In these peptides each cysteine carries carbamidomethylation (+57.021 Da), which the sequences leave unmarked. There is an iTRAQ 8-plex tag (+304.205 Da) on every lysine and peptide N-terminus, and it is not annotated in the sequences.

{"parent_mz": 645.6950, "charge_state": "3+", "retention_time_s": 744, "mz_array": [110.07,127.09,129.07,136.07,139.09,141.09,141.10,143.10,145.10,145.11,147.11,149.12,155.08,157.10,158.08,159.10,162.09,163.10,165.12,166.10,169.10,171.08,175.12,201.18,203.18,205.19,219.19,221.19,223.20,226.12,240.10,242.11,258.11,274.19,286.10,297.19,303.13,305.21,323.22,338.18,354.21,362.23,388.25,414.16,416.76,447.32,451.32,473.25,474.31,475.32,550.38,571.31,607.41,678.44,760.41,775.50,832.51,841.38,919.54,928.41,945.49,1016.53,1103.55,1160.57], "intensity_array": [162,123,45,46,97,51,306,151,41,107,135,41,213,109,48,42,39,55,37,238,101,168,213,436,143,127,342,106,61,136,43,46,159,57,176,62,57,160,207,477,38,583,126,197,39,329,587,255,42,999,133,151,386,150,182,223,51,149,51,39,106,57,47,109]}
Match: GIP(+15.99)GDQGASGPAGVK
How sure: favoured, 70%
Competing matches: something else [outside chance, 30%]
Observed mass: 1934.063 Da
Peak assignments: internal GP-CO (127.09), internal GA (129.07), internal PA-CO (141.10), internal GP (155.08), internal GV (157.10), internal PA (169.10), internal P(+15.99)G (171.08), internal GPA (226.12), internal SGP (242.11), internal P(+15.99)GD (286.10), whole tag (305.21), b1 (362.23), y5++ (388.25), internal P(+15.99)GDQ (414.16), y6++ (416.76), a2 (447.32), y1 (451.32), b2 (475.32), y2 (550.38), y3 (607.41), y4 (678.44), b5 (760.41), y5 (775.50), y6 (832.51), y7 (919.54), b7 (945.49), b8 (1016.53), b9 (1103.55), b10 (1160.57)

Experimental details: The material is from Ctenopharyngodon idella. Protease for the digest: trypsin. Instrument: Q Exactive.